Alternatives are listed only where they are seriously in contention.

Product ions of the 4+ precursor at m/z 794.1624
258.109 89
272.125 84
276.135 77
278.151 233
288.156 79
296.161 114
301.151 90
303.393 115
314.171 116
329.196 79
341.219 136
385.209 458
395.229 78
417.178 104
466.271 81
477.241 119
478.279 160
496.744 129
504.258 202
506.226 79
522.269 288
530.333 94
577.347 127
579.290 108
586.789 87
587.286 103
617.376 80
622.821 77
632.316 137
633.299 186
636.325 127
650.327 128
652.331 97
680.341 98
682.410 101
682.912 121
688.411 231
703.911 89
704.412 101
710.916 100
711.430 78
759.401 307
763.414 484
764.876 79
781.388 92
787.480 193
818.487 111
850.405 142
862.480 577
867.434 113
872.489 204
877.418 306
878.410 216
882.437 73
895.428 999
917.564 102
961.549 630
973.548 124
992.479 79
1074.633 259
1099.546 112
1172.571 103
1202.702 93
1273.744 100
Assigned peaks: y4 at 522.27, b8 at 895.43, b9 +P at 992.48, b9++ at 496.74, y4-H2O at 504.26, b8-H2O at 877.42, a8 at 867.43, int(IPSP) at 395.23
Putative peptide: [Formyl]-ISMDHGIIPSPAPATLEILC[Carbamidomethyl]KHEIKC[Carbamidomethyl]SK
Assignment confidence: less likely, 15%
Alternative assignments: IS[Formyl]MDHGIIPSPAPATLEILC[Carbamidomethyl]KHEIKC[Carbamidomethyl]SK [less likely, 15%]
Measured neutral mass: 3172.620 Da

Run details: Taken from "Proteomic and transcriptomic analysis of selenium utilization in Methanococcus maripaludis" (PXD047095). The sample derives from Methanococcus maripaludis. The study asks which genes and proteins of the methanogenic archaeon Methanococcus maripaludis respond to selenium supply. Five replicate cultures grown with selenite (culture 0) were serially passaged eight times in selenium-free medium (cultures 1 to 8), and the proteome and transcriptome of selenium-adequate and selenium-depleted cells were compared. Selenium sources and putative transporter mutants were further tested with a reporter strain. Conditions of this sample: strain: JJ (DSM 2067); genome: CP026606; material: cells; medium: McSe medium. The digest was prepared with trypsin. Spectra from Q Exactive, fragmentation method HCD.